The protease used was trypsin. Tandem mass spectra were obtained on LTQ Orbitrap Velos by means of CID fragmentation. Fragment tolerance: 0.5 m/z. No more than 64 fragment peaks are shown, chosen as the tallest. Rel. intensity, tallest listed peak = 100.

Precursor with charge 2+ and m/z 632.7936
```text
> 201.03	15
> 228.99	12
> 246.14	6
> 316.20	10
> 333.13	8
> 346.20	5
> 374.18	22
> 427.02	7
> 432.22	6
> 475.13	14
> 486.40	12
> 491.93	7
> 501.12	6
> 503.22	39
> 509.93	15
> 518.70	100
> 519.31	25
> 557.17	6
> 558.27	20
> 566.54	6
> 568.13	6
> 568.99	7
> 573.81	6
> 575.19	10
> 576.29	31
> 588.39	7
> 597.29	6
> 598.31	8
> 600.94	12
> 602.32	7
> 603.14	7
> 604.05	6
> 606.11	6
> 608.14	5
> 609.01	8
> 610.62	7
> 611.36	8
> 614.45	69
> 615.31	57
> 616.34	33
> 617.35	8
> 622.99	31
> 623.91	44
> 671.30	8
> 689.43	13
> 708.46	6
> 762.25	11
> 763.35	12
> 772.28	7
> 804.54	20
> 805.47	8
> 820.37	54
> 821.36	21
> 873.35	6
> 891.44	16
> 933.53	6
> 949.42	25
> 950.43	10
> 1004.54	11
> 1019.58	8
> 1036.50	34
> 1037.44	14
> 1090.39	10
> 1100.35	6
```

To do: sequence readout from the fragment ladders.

The precursor sits at m/z 632.7936 with charge 2+, so the neutral mass is 1263.573 Da.

The y ladder begins at 19.018 (water plus a proton) and is read from the C-terminus:
y2 246.14: +227.12 = a gap, perhaps A + R, or K/Q + V, or L/I + N
y3 374.18: +128.04 = K/Q
y4 503.22: +129.04 = E
y5 616.34: +113.12 = L/I
y6 763.35: +147.01 = a gap consistent with F, or M(+15.99)
y7 820.37: +57.02 = G
y8 949.42: +129.05 = E
y9 1036.50: +87.08 = S
From: last y ion; to: whole peptide (MH+); difference: 228.08 = a gap, perhaps D + L/I, or E + V, or M + P, or N + N

b series from the N-terminal end, starting value H+ (1.007):
b2 228.99: +227.98 = a gap, perhaps D + L/I, or E + V, or M + P, or N + N
b3 316.20: +87.21 = S
b 762.25: +446.05 = unidentified residues
b 891.44: +129.19 = E
b 1090.39: +198.95 = a gap, perhaps A + K/Q
The gap from the last b ion to the whole peptide (MH+, less water) is 156.18, which corresponds to R

The complement of y 246.14 lies 70.94 from b 1090.39: A

Together the steps give {227.98}SEG{147.01}LE(K/Q)AR, with each open stretch written as its mass. Leu and Ile weigh the same, so both are written L.

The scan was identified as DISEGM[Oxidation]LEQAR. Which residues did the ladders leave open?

227.98: DI, 228.111 by calculation
147.01: M[Oxidation], 147.035 by calculation
Calculated mass 1263.577 Da; observed 1263.573 Da.

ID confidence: very high, 99%
Fragment annotation: 246.14 = y2, 374.18 = y3, 503.22 = y4, 616.34 = y5, 763.35 = y6, 820.37 = y7, 949.42 = y8, 475.13 = y8^2, 1036.50 = y9, 518.70 = y9^2, 575.19 = y10^2, 228.99 = b2, 316.20 = b3, 762.25 = b7, 891.44 = b8, 1090.39 = b10, 598.31 = y5-H2O, 509.93 = y9-H2O^2, 427.02 = b4-H2O, 873.35 = b8-H2O, 201.03 = a2, 623.91 = prec-H2O^2, 617.35 = y5 isotope, 821.36 = y7 isotope, 950.43 = y8 isotope, 1037.44 = y9 isotope